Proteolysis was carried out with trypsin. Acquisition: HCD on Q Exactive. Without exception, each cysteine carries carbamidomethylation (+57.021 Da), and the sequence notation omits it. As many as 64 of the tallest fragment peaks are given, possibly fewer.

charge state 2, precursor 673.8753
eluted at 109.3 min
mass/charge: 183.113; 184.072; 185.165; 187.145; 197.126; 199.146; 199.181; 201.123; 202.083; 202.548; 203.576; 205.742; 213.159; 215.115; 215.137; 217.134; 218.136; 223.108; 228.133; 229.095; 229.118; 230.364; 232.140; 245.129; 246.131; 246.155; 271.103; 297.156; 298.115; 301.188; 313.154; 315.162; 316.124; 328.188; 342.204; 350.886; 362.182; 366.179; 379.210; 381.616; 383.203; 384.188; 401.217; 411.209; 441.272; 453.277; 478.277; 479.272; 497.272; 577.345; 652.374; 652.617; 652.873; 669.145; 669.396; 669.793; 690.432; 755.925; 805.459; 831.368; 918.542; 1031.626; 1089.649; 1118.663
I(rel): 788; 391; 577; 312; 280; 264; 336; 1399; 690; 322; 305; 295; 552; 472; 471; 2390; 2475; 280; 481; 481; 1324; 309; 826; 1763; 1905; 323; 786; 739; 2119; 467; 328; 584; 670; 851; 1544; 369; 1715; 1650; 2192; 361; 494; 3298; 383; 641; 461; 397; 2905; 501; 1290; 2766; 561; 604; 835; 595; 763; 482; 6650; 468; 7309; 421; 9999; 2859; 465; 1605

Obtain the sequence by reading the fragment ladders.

For the precursor at m/z 673.8753 in charge state 2+, the neutral mass is 1345.736 Da.

y series, read from the C-terminus, starting from water plus a proton (19.018):
y2 232.140: +213.122 = a gap, perhaps G + R, or N + V
y3 379.210: +147.070 = F
y4 478.277: +99.067 = V
y5 577.345: +99.068 = V
y6 690.432: +113.087 = L/I
y7 805.459: +115.027 = D
y8 918.542: +113.083 = L/I
y9 1031.626: +113.084 = L/I
y10 1118.663: +87.037 = S
From the final y ion to the whole peptide (MH+): 228.08 = a gap, perhaps M + P, or N + N

b series, reading in from the N-terminus, initial value a proton (1.007):
b ion 229.095: +228.088 = a gap, perhaps M + P, or N + N
b ion 316.124: +87.029 = S

So far the sequence reads <gap 228.088>SLLDLVVF<gap 213.122>, with masses in place of the unread parts. L is written for L/I.

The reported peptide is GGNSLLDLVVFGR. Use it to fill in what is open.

228.088 Da is GGN, whose residues add up to 228.086.
213.122 Da is GR, whose residues add up to 213.123.
Whole peptide: calculated 1345.735 Da, measured 1345.736.

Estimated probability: 0.99
Fragment ions: SL-H2O internal at 183.113, NS-H2O internal at 184.072, LV-CO internal at 185.165, VV internal at 199.146, SL internal at 201.123, NS internal at 202.083, LV internal at 213.159, y_2-NH3 at 215.115, b_3 at 229.095, LD internal at 229.118, y_2 at 232.140, b_4-H2O at 298.115, b_4 at 316.124, DLV internal at 328.188, LLD internal at 342.204, y_3-NH3 at 362.182, y_3 at 379.210, LDLV internal at 441.272, y_4 at 478.277, y_5 at 577.345, y_6 at 690.432, y_7 at 805.459, y_8 at 918.542, y_9 at 1031.626, y_10 at 1118.663